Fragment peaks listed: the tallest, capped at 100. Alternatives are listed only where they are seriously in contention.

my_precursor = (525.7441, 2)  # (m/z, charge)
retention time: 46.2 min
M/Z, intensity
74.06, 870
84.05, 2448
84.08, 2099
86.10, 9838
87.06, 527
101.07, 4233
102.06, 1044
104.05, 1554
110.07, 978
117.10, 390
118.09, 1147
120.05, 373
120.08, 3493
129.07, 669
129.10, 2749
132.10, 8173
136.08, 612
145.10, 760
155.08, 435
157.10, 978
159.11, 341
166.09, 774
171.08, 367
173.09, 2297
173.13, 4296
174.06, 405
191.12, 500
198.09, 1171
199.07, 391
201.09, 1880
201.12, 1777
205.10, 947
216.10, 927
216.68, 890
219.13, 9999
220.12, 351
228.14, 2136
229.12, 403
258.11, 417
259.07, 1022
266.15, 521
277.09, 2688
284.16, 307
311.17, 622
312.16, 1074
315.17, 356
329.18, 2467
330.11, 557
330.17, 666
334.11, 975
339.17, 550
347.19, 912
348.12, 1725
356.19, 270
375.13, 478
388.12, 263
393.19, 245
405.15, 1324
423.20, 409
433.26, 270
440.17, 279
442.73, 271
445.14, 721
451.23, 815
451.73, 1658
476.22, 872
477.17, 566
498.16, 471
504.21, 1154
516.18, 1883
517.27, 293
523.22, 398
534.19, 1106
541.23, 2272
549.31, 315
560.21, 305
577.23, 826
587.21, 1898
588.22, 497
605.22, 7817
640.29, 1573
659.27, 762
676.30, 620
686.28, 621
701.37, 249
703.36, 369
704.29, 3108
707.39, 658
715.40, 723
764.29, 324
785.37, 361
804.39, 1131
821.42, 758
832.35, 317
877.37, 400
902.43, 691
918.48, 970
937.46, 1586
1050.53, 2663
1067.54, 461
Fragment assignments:
132.10 y1
219.13 y2
347.19 y3
703.36 y7
201.09 b2
348.12 b3
477.17 b4
534.19 b5
605.22 b6
704.29 b7
832.35 b8
201.12 y2-H2O
329.18 y3-H2O
330.17 y3-NH3
330.11 b3-H2O
516.18 b5-H2O
541.23 b6-CH4SO
587.21 b6-H2O
640.29 b7-CH4SO
686.28 b7-H2O
173.09 a2
577.23 a6
676.30 a7
129.07 internal-GA
198.09 internal-QS-H2O
216.10 internal-QS
228.14 internal-VQ
258.11 internal-EGA
259.07 internal-EM(ox)-H2O
277.09 internal-EM(ox)
315.17 internal-VQS
334.11 internal-M(ox)EG
356.19 internal-GAVQ
405.15 internal-M(ox)EGA
84.05 E-H2O immonium
86.10 L/I immonium
101.07 Q immonium
102.06 E immonium
104.05 M immonium
Hits:
- AEM(ox)EGAVQSI | very high
Calculated mass: 1049.4699 Da
Matched intensity: 63%
Cleavages seen: 8 of 9
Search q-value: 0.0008
Source protein: Caveolae-associated protein 1 (CAVIN1, Q6NZI2)
Organism: Homo sapiens
Precursor neutral mass: 1049.474 Da
Order not shown by the fragments: A1-E2
Likely interfering peptide: MPNGTVQRF (2+), giving y1 166.09, y4 549.31, y6 707.39, y7 821.42, y8 918.48

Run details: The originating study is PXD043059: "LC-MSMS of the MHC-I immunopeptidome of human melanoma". The sample was taken from Homo sapiens. Sample details: extract: MHC class I immunoprecipitated peptides. Enzyme: none (no digestion step). MS/MS acquired on orbitrap.